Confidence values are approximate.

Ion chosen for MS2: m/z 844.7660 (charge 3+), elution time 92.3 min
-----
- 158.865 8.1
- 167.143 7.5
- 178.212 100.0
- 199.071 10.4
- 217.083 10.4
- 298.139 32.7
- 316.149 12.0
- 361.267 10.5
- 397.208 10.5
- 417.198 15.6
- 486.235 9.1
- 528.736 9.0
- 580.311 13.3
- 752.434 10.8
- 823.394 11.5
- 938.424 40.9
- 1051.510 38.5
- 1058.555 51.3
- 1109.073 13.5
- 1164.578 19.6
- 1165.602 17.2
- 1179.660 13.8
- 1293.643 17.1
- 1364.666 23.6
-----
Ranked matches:
1. DTVTPGELLK[+114.0429]AEIIDQDLYER (prob. 99%)
Calculated monoisotopic mass: 2531.2755 Da | Matched intensity: 65% | Cleavages seen: 10 of 20 | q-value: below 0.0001 | Precursor neutral mass: 2531.276 Da
Interpreted peaks: b2-H2O = 199.071 | b2 = 217.083 | b3-H2O = 298.139 | b3 = 316.149 | int PGEL = 397.208 | b4 = 417.198 | y4 = 580.311 | int PGELLK[+114.0429] = 752.434 | y6 = 823.394 | y7 = 938.424 | y8 = 1051.510 | y17 2+ = 1058.555 | y18 2+ = 1109.073 | y9 = 1164.578 | y10 = 1293.643 | y11 = 1364.666

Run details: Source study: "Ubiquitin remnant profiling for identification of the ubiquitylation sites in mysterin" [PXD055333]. In terms of species, the sample is from Homo sapiens. HEK293T lysates trypsin-digested; K-ε-GG ubiquitin remnant peptides enriched (PTMScan kit); EASY-nLC 1200 C18 120-min gradient; Orbitrap Fusion Lumos DDA, HCD 30%. Sample conditions: strain: HEK293T; material: cells; genotype: mysterin wild type overexpression; extract: K-ε-GG ubiquitin remnant peptide enrichment. Proteolysis was carried out with trypsin. Spectra were recorded on Orbitrap Fusion Lumos using HCD fragmentation.